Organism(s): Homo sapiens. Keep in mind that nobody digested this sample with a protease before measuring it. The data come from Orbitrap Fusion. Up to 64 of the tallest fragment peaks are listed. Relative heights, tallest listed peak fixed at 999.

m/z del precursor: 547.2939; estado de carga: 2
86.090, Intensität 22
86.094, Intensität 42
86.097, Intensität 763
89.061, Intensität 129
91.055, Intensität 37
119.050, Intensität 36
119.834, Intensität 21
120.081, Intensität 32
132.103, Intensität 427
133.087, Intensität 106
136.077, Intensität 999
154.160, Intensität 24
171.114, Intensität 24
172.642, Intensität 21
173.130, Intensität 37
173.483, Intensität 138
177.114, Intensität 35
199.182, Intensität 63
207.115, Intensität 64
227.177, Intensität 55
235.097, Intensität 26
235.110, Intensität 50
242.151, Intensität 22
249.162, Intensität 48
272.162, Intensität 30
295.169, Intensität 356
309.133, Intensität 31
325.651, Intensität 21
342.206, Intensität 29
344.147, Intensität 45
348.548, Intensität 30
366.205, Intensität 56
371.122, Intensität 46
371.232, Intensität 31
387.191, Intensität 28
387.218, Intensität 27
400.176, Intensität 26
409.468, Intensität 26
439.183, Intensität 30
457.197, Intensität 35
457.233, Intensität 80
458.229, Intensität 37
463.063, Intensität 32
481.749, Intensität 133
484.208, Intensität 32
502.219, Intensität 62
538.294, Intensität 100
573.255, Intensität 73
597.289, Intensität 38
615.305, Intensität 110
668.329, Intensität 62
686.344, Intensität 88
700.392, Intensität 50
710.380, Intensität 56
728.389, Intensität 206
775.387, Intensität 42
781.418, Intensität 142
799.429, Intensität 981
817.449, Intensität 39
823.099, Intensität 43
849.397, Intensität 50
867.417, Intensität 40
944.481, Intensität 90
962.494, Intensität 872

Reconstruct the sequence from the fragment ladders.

Charge 2+ and m/z 547.2939 put the neutral mass of the precursor at 1092.573 Da.

The y ions, taken from the C-terminus, build up from water plus a proton (19.018):
y1 132.103: +113.085 = L/I
y2 295.169: +163.066 = Y
y3 366.205: +71.036 = A
y 867.417: +501.212 = a gap that this step does not resolve
Subtract the last y ion from the whole peptide (MH+): 226.16 = perhaps L/I + L/I

The b-ion series, read from the N-terminus, with a start of 1.007 (one proton):
b2 227.177: +226.170 = perhaps L/I + L/I
b3 342.206: +115.029 = D
b4 457.233: +115.027 = D
b6 615.305: +158.072 = a gap that could be A + S, or G + T
b7 728.389: +113.084 = L/I
b8 799.429: +71.040 = A
b9 962.494: +163.065 = Y
Remaining mass between the last b ion and MH+ - H2O: 113.08 = L/I

Partial sequence: <gap 226.170>DD<gap 158.072>LAYL. Mass does not tell L from I, so L stands for either.

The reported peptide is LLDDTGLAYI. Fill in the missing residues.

226.170 Da is LL, whose residues add up to 226.168.
158.072 Da is TG, whose residues add up to 158.069.
Calculated mass 1092.570 Da; observed 1092.573 Da.

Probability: 99%
Marked peaks:
86.097,L/I immonium
132.103,y1
136.077,Y immonium
171.114,int(GL)
199.182,a2
207.115,int(AY-28)
227.177,b2
235.110,int(AY)
242.151,int(GLA)
272.162,int(TGL)
295.169,y2
342.206,b3
344.147,int(LDD)
366.205,y3
387.191,int(DTGL)
457.233,b4
538.294,prec-18^2
597.289,b6-18
615.305,b6
700.392,a7
710.380,b7-18
728.389,b7
781.418,b8-18
799.429,b8
867.417,y8
944.481,b9-18
962.494,b9